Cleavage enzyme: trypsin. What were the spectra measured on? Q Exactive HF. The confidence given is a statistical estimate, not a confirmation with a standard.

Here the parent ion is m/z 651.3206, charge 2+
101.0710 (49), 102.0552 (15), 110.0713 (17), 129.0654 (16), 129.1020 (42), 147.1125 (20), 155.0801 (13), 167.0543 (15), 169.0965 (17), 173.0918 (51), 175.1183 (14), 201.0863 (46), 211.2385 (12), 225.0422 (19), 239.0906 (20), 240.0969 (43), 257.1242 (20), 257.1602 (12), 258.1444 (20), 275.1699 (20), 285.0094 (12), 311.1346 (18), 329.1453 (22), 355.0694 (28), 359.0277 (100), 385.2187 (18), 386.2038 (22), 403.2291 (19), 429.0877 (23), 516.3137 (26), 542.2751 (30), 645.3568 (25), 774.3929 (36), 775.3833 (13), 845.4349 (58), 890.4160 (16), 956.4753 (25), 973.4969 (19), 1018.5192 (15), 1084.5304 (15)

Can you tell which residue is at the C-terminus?
Lysine, written K.

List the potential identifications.
AEQQAEELQQK [99%]

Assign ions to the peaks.
* 101.07 = immonium Q
* 102.06 = immonium E
* 129.10 = y1-18
* 147.11 = y1
* 173.09 = a2
* 201.09 = b2
* 257.12 = internal QQ
* 257.16 = y2-18
* 258.14 = y2-17
* 275.17 = y2
* 311.13 = b3-18
* 329.15 = b3
* 385.22 = y3-18
* 386.20 = y3-17
* 403.23 = y3
* 516.31 = y4
* 542.28 = y9-18^2
* 645.36 = y5
* 774.39 = y6
* 845.43 = y7
* 956.48 = y8-17
* 973.50 = y8
* 1084.53 = y9-17

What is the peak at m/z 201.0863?
Ion: b2. m/z: 201.0863. Corresponds to the first 2 residues (AE), charge 1+.